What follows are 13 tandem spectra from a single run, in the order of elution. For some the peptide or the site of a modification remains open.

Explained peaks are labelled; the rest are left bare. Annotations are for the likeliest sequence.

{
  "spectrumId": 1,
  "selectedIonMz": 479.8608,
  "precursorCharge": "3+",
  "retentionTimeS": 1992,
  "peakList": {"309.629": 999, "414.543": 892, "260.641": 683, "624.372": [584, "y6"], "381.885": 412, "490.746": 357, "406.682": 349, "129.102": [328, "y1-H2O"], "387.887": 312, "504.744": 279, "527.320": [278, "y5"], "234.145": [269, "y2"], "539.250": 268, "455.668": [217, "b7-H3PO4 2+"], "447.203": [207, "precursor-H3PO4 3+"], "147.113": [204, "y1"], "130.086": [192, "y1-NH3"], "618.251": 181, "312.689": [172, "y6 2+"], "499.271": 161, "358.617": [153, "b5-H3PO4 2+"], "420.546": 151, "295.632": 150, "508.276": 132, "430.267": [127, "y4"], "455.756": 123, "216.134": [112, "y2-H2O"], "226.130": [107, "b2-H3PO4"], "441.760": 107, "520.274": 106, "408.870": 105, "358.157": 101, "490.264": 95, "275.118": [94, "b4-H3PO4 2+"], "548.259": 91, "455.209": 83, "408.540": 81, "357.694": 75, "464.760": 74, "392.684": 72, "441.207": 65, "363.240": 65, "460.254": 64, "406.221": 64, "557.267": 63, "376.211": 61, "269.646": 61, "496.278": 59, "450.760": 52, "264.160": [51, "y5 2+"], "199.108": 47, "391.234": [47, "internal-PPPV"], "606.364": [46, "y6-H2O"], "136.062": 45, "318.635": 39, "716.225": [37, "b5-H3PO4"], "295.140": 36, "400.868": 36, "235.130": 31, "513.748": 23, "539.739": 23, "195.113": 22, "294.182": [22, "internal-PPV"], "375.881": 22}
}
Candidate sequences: {"S(ph)RS(ph)RS(ph)PPPVSK": "fairly high, 95%"}
Chemical formula: C50H91N18O25P3; Source protein: Serine/arginine-rich splicing factor 2 (SRSF2, Q01130); Protein's organism: Homo sapiens

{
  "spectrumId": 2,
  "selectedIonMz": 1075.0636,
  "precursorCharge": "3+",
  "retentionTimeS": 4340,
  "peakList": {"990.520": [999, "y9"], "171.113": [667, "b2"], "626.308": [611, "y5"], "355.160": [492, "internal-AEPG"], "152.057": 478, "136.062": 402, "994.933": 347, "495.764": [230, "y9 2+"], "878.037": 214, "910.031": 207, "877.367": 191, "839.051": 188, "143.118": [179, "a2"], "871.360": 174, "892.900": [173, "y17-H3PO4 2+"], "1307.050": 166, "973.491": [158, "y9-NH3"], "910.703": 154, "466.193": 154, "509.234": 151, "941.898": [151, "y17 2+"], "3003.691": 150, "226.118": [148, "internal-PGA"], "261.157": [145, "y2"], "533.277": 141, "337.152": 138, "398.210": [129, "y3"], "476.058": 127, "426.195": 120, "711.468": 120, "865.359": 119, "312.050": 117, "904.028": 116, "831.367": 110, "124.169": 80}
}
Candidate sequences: {"VAEPGAEAT(ph)S(ph)S(ph)TGEESGS(ph)EHPPAVPMHNK": "very low, 15%", "VAEPGAEAT(ph)S(ph)S(ph)TGEES(ph)GSEHPPAVPMHNK": "very low, 10%", "VAEPGAEAT(ph)S(ph)ST(ph)GEESGS(ph)EHPPAVPMHNK": "very low, 5%"}
These differ only in where the modification sits.

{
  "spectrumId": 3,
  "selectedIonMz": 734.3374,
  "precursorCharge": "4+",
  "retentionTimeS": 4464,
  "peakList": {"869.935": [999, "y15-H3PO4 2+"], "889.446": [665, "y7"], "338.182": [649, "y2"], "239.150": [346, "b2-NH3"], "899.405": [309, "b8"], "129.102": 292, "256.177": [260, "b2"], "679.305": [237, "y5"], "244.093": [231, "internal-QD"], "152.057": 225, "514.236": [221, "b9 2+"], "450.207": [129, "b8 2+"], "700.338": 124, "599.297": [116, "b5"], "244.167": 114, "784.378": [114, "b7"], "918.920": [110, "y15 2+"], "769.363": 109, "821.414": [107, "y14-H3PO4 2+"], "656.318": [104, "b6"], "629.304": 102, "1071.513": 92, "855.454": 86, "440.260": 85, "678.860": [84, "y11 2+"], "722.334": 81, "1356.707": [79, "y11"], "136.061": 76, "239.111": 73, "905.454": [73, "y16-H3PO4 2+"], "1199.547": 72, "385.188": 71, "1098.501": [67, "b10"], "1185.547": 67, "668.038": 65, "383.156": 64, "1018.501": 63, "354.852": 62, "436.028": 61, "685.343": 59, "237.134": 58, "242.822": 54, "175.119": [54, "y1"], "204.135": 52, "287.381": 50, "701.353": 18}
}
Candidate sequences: {"VRPMDGQDQAPSES(ph)PELKPLPEDYR": "medium, 80%", "VRPMDGQDQAPS(ph)ESPELKPLPEDYR": "very low, 15%"}
These differ only in where the modification sits.
Source protein: AF4/FMR2 family member 1 (AFF1, P51825); Protein's organism: Homo sapiens

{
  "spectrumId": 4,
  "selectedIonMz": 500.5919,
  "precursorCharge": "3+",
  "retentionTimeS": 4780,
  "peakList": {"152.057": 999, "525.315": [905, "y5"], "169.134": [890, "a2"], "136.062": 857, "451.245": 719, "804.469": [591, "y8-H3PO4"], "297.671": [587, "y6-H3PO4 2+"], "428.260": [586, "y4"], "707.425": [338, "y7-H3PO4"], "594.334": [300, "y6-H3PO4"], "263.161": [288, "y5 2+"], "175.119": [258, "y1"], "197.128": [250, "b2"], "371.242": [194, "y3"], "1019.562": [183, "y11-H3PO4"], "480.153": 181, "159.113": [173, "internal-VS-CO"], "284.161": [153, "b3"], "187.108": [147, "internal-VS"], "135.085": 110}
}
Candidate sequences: {"PVSVAGSPLS(ph)PGPVR": "high, 99%"}
Chemical formula: C63H107N18O22P; Source protein: Insulin receptor substrate 2 (IRS2, Q9Y4H2); Protein's organism: Homo sapiens

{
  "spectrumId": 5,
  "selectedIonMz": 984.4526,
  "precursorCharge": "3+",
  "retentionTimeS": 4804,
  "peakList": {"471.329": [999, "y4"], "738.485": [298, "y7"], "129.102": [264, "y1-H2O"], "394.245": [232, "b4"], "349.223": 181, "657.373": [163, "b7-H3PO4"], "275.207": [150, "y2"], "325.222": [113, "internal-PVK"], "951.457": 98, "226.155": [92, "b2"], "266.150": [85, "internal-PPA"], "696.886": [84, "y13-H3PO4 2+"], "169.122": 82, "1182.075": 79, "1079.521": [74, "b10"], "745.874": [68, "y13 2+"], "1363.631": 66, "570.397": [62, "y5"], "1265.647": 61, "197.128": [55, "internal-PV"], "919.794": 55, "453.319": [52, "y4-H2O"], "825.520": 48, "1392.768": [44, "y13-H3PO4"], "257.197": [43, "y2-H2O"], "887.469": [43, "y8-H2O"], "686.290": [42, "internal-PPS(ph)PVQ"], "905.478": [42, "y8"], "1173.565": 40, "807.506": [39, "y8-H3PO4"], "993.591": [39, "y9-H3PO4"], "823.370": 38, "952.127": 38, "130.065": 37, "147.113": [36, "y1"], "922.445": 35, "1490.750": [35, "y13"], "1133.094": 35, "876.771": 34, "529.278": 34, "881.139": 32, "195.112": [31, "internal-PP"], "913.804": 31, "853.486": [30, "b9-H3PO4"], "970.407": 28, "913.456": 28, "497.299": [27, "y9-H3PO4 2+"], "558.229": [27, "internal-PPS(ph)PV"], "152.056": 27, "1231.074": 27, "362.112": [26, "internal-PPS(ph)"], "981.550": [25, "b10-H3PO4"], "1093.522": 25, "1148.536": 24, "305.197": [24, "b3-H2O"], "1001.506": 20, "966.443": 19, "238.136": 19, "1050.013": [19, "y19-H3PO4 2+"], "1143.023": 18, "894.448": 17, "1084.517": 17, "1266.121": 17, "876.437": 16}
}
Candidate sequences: {"KPPAPPS(ph)PVQSQS(ph)PSTNWS(ph)PAVPVKK": "medium, 75%", "KPPAPPS(ph)PVQS(ph)QSPSTNWS(ph)PAVPVKK": "very low, 20%"}
These differ only in where the modification sits.
Source protein: Serine/arginine repetitive matrix protein 1 (SRRM1, Q8IYB3); Protein's organism: Homo sapiens

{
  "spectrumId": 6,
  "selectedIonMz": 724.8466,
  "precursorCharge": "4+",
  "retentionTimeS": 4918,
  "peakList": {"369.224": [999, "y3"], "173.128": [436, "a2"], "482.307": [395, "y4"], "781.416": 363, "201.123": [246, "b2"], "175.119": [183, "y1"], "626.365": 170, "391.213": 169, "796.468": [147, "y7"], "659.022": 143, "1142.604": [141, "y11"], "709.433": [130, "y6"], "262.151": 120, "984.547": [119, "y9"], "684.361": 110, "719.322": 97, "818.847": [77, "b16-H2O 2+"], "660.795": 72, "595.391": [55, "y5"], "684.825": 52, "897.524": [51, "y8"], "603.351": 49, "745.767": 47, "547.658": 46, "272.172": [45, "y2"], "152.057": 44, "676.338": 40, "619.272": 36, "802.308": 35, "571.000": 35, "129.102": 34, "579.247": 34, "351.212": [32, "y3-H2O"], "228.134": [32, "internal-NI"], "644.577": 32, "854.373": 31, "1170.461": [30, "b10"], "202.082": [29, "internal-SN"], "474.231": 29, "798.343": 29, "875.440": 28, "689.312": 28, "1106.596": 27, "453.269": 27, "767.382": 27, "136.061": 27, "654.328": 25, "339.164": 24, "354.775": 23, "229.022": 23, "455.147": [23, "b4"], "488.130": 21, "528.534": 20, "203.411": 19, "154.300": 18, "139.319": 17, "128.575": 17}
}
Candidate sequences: {"TVSS(ph)PPTS(ph)PRPGSAATVSASTSNIIPPR via the M+1 peak": "low, 40%", "TVS(ph)SPPTS(ph)PRPGSAATVSASTSNIIPPR via the M+1 peak": "very low, 20%", "TVS(ph)S(ph)PPTSPRPGSAATVSASTSNIIPPR via the M+1 peak": "very low, 5%", "TVSS(ph)PPT(ph)SPRPGSAATVSASTSNIIPPR via the M+1 peak": "very low, 5%"}
These differ only in where the modification sits.

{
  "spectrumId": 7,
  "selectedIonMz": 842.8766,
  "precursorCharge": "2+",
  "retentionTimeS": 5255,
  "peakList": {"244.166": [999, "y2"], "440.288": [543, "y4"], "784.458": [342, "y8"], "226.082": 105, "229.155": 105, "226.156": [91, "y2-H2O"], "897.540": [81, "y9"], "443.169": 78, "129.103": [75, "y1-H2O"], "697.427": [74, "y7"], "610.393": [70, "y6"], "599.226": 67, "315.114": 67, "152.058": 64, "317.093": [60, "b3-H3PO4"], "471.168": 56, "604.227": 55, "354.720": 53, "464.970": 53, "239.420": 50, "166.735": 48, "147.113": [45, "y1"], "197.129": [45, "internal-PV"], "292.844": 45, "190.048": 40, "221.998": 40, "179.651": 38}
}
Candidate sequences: {"S(ph)C(cam)SMNQLSSGIPVPK": "low, 55%", "SC(cam)S(ph)MNQLSSGIPVPK": "low, 45%"}
These differ only in where the modification sits.
Source protein: Stromal interaction molecule 2 (STIM2, Q9P246); Protein's organism: Homo sapiens

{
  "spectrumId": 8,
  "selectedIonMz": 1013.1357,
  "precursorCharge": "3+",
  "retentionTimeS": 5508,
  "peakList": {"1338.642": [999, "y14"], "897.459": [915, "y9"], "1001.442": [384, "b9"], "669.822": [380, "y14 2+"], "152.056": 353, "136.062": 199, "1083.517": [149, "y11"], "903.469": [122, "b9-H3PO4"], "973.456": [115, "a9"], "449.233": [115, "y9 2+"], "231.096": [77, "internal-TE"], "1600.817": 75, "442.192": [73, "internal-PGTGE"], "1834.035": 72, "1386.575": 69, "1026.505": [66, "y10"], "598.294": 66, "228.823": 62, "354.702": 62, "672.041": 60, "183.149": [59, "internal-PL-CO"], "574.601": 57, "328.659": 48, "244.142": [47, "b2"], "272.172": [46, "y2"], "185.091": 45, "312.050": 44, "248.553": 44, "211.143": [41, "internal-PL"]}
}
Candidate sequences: {"RSS(ph)LGLSGYPLTEEEPGTGEPGPGGPYPR": "very low, 35%", "RSSLGLS(ph)GYPLTEEEPGTGEPGPGGPYPR": "very low, 35%", "RS(ph)SLGLSGYPLTEEEPGTGEPGPGGPYPR": "very low, 20%"}
These differ only in where the modification sits.
Source protein: EF-hand calcium-binding domain-containing protein 4B (CRACR2A, Q9BSW2); Protein's organism: Homo sapiens

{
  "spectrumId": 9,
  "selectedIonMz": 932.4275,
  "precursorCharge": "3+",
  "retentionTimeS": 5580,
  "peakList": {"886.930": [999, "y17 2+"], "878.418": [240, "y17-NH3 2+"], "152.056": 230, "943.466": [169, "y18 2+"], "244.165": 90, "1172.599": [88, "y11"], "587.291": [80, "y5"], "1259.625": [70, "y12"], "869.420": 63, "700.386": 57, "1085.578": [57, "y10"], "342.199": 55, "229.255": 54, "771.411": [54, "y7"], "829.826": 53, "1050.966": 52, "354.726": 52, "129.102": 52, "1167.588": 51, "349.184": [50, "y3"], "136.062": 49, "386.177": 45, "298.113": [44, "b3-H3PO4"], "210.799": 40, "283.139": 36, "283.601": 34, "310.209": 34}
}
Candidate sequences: {"NNS(ph)GDILDIPSSQNSSSLNALTHSSR via the M+1 peak": "fairly high, 90%"}
Chemical formula: C109H181N36O48P; Source protein: Kinesin-like protein KIF14 (KIF14, Q15058); Protein's organism: Homo sapiens

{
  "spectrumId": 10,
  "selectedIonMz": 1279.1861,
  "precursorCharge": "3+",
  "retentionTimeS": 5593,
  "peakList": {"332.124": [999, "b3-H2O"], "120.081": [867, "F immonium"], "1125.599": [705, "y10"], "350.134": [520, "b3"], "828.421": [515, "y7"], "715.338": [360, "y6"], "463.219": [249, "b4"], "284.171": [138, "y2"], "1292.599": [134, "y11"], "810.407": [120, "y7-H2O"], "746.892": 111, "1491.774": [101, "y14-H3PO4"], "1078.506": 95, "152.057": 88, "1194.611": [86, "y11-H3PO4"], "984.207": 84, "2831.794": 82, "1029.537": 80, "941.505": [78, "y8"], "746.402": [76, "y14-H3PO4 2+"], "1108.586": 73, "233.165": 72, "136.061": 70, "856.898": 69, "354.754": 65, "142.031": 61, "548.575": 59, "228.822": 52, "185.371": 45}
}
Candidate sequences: {"DSFIENS(ph)SSNC(cam)TSGSSKPNS(ph)PSIS(ph)PSILSNTEHK": "very low, 20%", "DSFIENSS(ph)SNC(cam)TSGSSKPNS(ph)PSIS(ph)PSILSNTEHK": "very low, 20%", "DSFIENS(ph)SSNC(cam)TSGSS(ph)KPNSPSIS(ph)PSILSNTEHK": "very low, 5%"}
These differ only in where the modification sits.

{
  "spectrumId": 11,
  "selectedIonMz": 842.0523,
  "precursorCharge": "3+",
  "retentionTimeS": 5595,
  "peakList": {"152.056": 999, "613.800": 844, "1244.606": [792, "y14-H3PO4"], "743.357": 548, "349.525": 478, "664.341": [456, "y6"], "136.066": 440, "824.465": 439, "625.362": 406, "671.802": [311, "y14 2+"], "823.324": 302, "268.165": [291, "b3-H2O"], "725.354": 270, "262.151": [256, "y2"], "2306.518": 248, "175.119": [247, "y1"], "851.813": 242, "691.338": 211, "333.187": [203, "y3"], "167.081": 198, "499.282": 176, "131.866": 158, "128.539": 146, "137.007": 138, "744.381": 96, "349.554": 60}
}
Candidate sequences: {"ATLVESSTSGFTPGGGGSS(ph)VSMIASR via the M+1 peak": "very low, 35%", "ATLVESSTSGFTPGGGGS(ph)SVSMIASR via the M+1 peak": "very low, 20%"}
These differ only in where the modification sits.

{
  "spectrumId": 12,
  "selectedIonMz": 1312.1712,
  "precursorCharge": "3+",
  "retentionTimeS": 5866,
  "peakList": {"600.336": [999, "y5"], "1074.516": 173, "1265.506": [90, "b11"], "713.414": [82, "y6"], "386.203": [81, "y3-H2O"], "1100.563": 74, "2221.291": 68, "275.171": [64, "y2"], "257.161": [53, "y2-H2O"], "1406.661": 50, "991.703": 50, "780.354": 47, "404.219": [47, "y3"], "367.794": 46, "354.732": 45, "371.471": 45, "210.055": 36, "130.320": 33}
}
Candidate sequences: {"NGFPHPEPDC(cam)NPS(ph)EAAS(ph)EESNS(ph)EIEQEIPVEQK": "very low, 15%", "NGFPHPEPDC(cam)NPS(ph)EAASEES(ph)NS(ph)EIEQEIPVEQK": "very low, 15%", "NGFPHPEPDC(cam)NPS(ph)EAAS(ph)EES(ph)NSEIEQEIPVEQK": "very low, 15%", "NGFPHPEPDC(cam)NPSEAAS(ph)EES(ph)NS(ph)EIEQEIPVEQK": "very low, 15%"}
These differ only in where the modification sits.

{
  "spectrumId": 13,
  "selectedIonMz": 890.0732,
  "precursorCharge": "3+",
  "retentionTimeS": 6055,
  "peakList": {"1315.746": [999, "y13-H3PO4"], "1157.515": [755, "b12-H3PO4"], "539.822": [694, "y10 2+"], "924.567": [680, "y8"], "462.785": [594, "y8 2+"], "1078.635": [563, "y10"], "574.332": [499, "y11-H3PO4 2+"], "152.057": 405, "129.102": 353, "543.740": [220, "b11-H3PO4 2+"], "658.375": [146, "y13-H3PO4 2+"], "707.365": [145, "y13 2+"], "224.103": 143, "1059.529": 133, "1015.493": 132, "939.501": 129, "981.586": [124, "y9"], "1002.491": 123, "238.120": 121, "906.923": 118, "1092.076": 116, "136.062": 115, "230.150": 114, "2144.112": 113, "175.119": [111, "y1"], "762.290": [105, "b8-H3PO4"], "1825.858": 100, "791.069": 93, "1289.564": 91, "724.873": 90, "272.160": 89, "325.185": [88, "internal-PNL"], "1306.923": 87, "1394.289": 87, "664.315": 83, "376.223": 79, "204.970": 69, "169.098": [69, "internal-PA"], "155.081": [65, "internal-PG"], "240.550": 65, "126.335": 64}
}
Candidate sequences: {"GSGRS(ph)S(ph)PAPNLAPAS(ph)PGPAQLQLVR": "low, 40%", "GS(ph)GRSS(ph)PAPNLAPAS(ph)PGPAQLQLVR": "very low, 35%", "GS(ph)GRS(ph)SPAPNLAPAS(ph)PGPAQLQLVR": "very low, 10%"}
These differ only in where the modification sits.
Source protein: KN motif and ankyrin repeat domain-containing protein 3 (KANK3, Q6NY19); Protein's organism: Homo sapiens

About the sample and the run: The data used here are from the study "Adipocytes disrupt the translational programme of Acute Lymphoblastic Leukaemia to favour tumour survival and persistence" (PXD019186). In terms of species, the sample is from Homo sapiens. Recorded for this sample: strain: Nalm-6; material: leukaemia cells isolated from co-culture; health: acute lymphoblastic leukaemia; medium: RPMI 1640 with 10% FBS; extract: phosphopeptides (TiO2 enrichment). Digestion: trypsin. Acquisition was done on Q Exactive.